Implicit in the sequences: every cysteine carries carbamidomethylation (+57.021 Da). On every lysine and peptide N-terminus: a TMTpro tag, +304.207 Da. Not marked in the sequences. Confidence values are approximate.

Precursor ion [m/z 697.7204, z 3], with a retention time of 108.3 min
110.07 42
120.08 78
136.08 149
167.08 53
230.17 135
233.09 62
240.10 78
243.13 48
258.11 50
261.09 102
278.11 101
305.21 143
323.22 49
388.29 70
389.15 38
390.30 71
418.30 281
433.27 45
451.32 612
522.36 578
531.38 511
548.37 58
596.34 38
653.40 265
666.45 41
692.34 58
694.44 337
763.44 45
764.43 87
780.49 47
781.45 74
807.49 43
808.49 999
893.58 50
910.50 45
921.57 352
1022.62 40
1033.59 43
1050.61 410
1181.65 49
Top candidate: LLYNLEMEQMAK (prob. 0.99)
Modified residues: only the fixed ones
Formula: C81[13C]14H157N17[15N]4O26S2
Precursor mass error: -0.4 ppm
Share of listed intensity explained: 90%
Protein match: Brefeldin A-inhibited guanine nucleotide-exchange protein 1 (Arfgef1, G3X9K3)
Organism: Mus musculus
Observed mass: 2090.139 Da
Ions assigned: immonium Y at 136.08, EM-CO internal at 233.09, EQ-H2O internal at 240.10, LE internal at 243.13, EQ internal at 258.11, EM internal at 261.09, YN internal at 278.11, cleaved tag at 305.21, MEQ internal at 389.15, a(1) at 390.30, b(1) at 418.30, y(1) at 451.32, y(2) at 522.36, b(2) at 531.38, y(3) at 653.40, a(3) at 666.45, b(3) at 694.44, y(4)-H2O at 763.44, y(4)-NH3 at 764.43, a(4) at 780.49, y(4) at 781.45, b(4) at 808.49, a(5) at 893.58, y(5) at 910.50, b(5) at 921.57, a(6) at 1022.62, b(6)-NH3 at 1033.59, b(6) at 1050.61, b(7) at 1181.65

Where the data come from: Taxonomy: Mus musculus. Sample conditions: material: chondrocytes; extract: total protein (unenriched); fraction: 01. Protease: trypsin. MS instrument: Orbitrap Fusion Lumos.